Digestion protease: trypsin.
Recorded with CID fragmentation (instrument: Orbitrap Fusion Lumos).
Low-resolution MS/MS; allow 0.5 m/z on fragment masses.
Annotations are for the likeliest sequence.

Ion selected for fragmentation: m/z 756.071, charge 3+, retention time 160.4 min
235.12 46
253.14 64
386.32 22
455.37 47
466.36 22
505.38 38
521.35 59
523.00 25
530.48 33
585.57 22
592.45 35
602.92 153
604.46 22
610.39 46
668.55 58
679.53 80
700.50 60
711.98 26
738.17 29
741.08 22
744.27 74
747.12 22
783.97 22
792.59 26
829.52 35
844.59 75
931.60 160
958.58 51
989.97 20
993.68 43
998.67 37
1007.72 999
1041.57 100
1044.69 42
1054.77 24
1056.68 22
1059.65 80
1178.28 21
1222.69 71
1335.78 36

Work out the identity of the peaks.
235.12 [y2-H2O+], 253.14 [y2+], 466.36 [y6++], 521.35 [b7-H2O++], 530.48 [b7++], 585.57 [b3+], 592.45 [y3-H2O+], 602.92 [b8-H2O++], 604.46 [y8++], 610.39 [y3+], 668.55 [b9++], 700.50 [b4+], 711.98 [b10++], 783.97 [y11++], 829.52 [b5+], 844.59 [y5+], 931.60 [y6+], 958.58 [b6+], 998.67 [b13-H2O++], 1007.72 [b13++], 1041.57 [b7-H2O+], 1044.69 [y7+], 1059.65 [b7+], 1222.69 [b8+], 1335.78 [b9+]

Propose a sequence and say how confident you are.
#1 [TMT6plex]-LEIDEETYLSSFK[TMT6plex]PH (confidence 99%)

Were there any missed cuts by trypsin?
No, none.

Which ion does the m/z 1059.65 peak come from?
It is b7+ at m/z 1059.65: the first 7 residues (LEIDEET), charge 1+.

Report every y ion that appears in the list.
y2, y3, y5, y6, y7, y8 and y11.

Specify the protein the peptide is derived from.
Exosome RNA helicase MTR4 (MTREX, P42285), residues 951 to 965.